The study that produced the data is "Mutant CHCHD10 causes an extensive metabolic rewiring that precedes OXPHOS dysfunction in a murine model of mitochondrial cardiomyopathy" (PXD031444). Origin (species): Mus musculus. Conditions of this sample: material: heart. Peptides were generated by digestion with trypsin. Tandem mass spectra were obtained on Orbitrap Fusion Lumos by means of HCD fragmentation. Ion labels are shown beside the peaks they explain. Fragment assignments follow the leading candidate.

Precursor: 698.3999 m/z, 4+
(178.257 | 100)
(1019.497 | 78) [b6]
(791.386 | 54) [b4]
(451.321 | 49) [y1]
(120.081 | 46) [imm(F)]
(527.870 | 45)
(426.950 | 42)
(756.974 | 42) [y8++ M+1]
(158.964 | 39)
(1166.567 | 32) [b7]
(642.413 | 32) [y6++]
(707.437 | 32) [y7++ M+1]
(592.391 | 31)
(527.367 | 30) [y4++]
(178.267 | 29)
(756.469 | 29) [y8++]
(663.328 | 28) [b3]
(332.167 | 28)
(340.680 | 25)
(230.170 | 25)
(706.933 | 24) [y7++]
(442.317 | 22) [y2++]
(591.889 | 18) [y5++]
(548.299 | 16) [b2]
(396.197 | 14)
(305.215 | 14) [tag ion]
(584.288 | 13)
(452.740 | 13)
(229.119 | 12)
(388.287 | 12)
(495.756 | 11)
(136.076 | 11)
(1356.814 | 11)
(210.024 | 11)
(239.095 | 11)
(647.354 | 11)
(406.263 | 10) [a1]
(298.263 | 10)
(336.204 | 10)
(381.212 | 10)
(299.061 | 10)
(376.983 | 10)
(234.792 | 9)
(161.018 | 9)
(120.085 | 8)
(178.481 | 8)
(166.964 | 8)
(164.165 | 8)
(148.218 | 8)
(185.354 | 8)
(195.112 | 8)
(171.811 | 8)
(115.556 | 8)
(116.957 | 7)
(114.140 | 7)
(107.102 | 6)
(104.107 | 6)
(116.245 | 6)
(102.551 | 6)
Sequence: [TMTpro]-ENDQLDFIVETEGLK[TMTpro]K[TMTpro] 99%
Modifications: a TMTpro tag on the N-terminus, a TMTpro tag on K15 and a TMTpro tag on K16; Molecular formula: C106[13C]21H207N23[15N]6O39; Error: +2.6 ppm; Intensity explained: 45%; Bonds covered: 12 of 15; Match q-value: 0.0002; Precursor neutral mass: 2789.570 Da; Residues the ladder does not order: E1-N2, L5-D6, G13-L14